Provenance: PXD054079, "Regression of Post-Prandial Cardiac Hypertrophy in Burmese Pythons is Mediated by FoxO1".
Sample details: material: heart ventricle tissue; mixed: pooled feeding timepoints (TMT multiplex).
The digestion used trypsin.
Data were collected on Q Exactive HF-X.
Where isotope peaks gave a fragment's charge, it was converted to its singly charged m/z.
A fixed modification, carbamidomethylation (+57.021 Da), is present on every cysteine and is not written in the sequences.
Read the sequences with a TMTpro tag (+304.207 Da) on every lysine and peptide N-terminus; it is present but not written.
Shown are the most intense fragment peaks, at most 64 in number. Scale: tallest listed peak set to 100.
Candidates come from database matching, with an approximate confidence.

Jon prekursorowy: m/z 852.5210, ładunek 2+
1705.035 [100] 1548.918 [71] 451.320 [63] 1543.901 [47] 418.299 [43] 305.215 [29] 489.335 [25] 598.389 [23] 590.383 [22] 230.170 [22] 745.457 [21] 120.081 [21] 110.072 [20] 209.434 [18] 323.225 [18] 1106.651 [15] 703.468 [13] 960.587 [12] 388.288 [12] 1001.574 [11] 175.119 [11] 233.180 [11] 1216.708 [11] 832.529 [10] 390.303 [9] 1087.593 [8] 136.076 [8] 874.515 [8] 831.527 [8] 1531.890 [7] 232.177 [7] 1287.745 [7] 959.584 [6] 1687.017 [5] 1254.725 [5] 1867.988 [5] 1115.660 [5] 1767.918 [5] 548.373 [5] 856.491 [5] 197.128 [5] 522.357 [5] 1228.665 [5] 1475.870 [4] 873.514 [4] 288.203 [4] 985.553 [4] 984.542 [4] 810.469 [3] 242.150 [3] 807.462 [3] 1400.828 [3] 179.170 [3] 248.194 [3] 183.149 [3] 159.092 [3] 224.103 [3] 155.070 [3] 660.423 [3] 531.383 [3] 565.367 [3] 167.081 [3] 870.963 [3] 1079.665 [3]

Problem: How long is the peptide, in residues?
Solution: 9 residues long.

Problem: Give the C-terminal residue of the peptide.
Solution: The residue is lysine (K).

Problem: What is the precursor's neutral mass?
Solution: Subtract 1.00728 from the m/z and multiply the result by 2: 1703.027 Da.

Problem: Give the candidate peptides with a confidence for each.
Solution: LATLQQFFK
Match probability: 99%

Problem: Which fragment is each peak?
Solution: 120.081 imm. F, 305.215 cleaved tag, 390.303 a1, 418.299 b1, 451.320 y1, 489.335 b2, 590.383 b3, 598.389 y2, 703.468 b4, 745.457 y3, 831.527 b5, 856.491 y4-NH3, 873.514 y4, 959.584 b6, 984.542 y5-NH3, 985.553 y5-NH3 isotope, 1001.574 y5, 1106.651 b7

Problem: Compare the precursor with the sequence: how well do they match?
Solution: The deviation from the calculated m/z of 852.5206 is +0.4 ppm.